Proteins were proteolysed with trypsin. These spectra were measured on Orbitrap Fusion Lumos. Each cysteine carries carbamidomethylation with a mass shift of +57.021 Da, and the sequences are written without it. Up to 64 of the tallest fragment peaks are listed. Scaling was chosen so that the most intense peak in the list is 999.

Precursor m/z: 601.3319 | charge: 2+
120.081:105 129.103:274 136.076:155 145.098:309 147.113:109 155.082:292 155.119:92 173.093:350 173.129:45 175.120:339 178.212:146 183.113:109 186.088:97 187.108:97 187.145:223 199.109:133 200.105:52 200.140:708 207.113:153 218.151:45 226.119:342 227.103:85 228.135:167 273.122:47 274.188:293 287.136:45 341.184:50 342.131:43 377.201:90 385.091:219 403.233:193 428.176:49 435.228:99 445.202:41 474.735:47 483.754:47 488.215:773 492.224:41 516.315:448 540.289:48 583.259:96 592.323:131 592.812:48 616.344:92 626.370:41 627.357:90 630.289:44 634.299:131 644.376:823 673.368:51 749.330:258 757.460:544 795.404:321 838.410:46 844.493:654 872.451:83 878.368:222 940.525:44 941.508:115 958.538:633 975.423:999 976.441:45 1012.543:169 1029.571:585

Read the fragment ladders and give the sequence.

Precursor m/z = 601.3319, charge = 2+, neutral mass = 1200.649 Da.

y-ion series, C-terminus onward, starting at 19.018 (water plus a proton):
y1 175.120: +156.102 = R
y2 274.188: +99.068 = V
y3 403.233: +129.045 = E
y4 516.315: +113.082 = L/I
y5 644.376: +128.061 = Q
y6 757.460: +113.084 = L/I
y7 844.493: +87.033 = S
y8 958.538: +114.045 = N
y9 1029.571: +71.033 = A
The last y ion falls 172.09 short of MH+, which corresponds to possibly A + T

b series read N-terminus first; origin at a proton (1.007):
b2 173.093: +172.086 = possibly A + T
b(n) 445.202: +272.109 = an unresolved gap

Combined: {172.086}ANSLQLEVR. These steps give only the mass of each gap. L is written for L/I.

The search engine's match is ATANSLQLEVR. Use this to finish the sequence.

AT accounts for the 172.086 gap (calc. 172.085).
The peptide's calculated mass is 1200.646 Da.

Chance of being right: 99%
Peak annotations: y1 +R at 175.120, y2 +V at 274.188, y3 +E at 403.233, y4 +L at 516.315, y5 +Q at 644.376, y6 +L at 757.460, y7 +S at 844.493, y8 +N at 958.538, y9 +A at 1029.571, b2 +AT at 173.093, b5 +ANS at 445.202, y5-H2O at 626.370, y8-H2O at 940.525, y8-NH3 at 941.508, y9-NH3 at 1012.543, b2-H2O at 155.082, b3-H2O at 226.119, b5-NH3 at 428.176, a2 at 145.098, precursor-H2O++ at 592.323, int(AN) at 186.088, int(ANS) at 273.122, int(TAN) at 287.136